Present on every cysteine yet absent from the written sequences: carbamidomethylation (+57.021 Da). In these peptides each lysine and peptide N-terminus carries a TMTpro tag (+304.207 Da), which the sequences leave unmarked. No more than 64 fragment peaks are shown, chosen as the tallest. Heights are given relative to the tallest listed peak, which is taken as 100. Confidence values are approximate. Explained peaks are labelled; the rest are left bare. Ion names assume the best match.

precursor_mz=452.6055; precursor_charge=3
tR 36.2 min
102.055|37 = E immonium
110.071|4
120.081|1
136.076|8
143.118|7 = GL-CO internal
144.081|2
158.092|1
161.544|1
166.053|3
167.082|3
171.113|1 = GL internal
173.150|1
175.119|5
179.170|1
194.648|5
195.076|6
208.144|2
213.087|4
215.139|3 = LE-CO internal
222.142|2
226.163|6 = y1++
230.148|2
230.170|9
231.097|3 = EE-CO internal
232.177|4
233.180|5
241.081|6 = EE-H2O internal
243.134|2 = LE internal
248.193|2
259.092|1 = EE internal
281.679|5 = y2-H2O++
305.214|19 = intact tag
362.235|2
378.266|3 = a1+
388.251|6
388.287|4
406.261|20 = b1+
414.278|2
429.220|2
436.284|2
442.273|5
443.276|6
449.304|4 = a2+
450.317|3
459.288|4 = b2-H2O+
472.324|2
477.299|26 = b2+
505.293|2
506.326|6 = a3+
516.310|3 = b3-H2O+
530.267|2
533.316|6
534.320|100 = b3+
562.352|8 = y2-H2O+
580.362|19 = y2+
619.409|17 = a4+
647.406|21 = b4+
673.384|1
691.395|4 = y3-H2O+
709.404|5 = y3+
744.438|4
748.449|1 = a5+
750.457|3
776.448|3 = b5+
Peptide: TAGLEEK
Probability: 98%
Precursor error: -0.5 ppm
Matched intensity: 73%
Bond coverage: 6 of 6
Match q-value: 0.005
Source protein: Importin-5 (IPO5, O00410)
Residues: 672-678
Species: Homo sapiens
Precursor neutral mass: 1354.795 Da
Order not shown by the fragments: none

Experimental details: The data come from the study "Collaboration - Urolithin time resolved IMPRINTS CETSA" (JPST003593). Taxonomy: Homo sapiens. Conditions of this sample: strain: HEK293; material: cells; fraction: 8. Enzymatic digestion was performed using trypsin. Instrument and fragmentation method: Q Exactive, HCD.